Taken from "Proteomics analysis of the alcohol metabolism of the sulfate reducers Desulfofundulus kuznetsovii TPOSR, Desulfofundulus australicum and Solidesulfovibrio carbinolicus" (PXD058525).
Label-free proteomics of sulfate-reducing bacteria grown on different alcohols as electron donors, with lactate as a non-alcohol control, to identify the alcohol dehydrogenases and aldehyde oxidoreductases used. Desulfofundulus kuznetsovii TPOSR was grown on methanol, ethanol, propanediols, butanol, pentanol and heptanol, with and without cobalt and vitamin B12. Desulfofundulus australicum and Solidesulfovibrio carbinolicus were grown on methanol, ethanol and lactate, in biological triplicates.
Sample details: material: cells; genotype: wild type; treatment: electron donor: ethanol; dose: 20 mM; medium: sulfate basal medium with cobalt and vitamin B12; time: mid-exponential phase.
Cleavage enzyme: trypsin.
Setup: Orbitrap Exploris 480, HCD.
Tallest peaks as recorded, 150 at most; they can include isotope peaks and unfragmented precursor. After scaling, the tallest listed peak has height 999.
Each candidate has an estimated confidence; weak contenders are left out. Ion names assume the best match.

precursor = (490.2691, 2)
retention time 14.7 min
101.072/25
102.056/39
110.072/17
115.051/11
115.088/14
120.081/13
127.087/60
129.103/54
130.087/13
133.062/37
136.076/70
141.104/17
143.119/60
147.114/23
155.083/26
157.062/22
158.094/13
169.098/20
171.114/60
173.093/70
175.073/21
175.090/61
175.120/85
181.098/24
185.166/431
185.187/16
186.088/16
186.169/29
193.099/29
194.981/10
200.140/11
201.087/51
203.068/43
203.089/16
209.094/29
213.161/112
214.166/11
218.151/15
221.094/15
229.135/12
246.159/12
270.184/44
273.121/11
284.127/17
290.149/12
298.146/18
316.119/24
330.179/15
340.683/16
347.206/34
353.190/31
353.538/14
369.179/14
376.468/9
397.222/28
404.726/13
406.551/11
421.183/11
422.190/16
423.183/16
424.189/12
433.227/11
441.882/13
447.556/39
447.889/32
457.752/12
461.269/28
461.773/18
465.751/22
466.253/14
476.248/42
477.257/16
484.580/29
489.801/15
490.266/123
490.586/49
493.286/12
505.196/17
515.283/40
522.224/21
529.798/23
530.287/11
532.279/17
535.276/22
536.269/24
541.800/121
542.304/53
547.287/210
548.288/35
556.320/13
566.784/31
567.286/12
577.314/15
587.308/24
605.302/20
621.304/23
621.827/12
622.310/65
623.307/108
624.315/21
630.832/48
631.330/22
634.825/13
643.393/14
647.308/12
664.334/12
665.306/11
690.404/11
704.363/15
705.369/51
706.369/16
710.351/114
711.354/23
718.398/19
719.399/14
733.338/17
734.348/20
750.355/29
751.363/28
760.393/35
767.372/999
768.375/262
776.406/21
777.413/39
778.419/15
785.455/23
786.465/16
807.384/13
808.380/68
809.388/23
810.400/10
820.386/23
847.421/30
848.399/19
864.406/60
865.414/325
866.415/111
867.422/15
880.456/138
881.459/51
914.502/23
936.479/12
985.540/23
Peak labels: immonium E = 102.056, immonium Y = 136.076, internal LG-CO = 143.119, internal TA-H2O = 155.083, y1-NH3 = 158.094, internal LG = 171.114, internal TA = 173.093, y1 = 175.120, a2 = 185.166, a2+i = 186.169, internal GY-CO = 193.099, internal AE = 201.087, b2 = 213.161, b2+i = 214.166, internal GY = 221.094, y2 = 246.159, b3 = 270.184, y3-NH3 = 330.179, y3 = 347.206, y4 = 476.248, precursor(2+) = 490.266, y5 = 547.287, y5+i = 548.288, y6 = 710.351, y6+i = 711.354, y7 = 767.372, y7+i = 768.375, y8 = 880.456, y8+i = 881.459
Ranked matches:
- VLGYAETAR - 99%
Modifications: none | Explained intensity: 51% | Bonds covered: 8 of 8 | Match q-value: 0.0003 | Measured neutral mass: 978.524 Da